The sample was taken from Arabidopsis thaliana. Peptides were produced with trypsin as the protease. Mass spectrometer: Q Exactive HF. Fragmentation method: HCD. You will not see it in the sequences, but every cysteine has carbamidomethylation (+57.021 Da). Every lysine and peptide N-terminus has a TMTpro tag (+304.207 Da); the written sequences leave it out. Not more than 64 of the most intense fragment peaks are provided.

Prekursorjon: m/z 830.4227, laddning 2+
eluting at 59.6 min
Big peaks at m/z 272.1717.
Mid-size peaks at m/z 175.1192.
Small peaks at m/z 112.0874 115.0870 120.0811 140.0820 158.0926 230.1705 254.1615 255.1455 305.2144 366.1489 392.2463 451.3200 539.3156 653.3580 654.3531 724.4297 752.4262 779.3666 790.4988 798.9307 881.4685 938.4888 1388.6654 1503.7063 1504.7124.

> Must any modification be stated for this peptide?
No.

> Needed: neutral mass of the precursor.
The calculation (m/z − 1.00728) × 2 returns 1658.831 Da.

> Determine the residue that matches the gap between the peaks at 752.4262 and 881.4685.
They sit 129.0423 apart, and that matches glutamate (E) (residue mass 129.0426).

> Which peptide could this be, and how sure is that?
{"SFNVEGTSFDPR": "99%"}

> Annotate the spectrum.
ion	m/z
y2	272.17
y1	175.12
y2-17	255.15
b3	653.36
b4	752.43
b5	881.47
b1	392.25
b10	1388.67
y2-18	254.16
cleaved tag	305.21
y1-17	158.09
a4	724.43
Imm-R-17	112.09
b2	539.32
y7	779.37
b6	938.49
Imm-F	120.08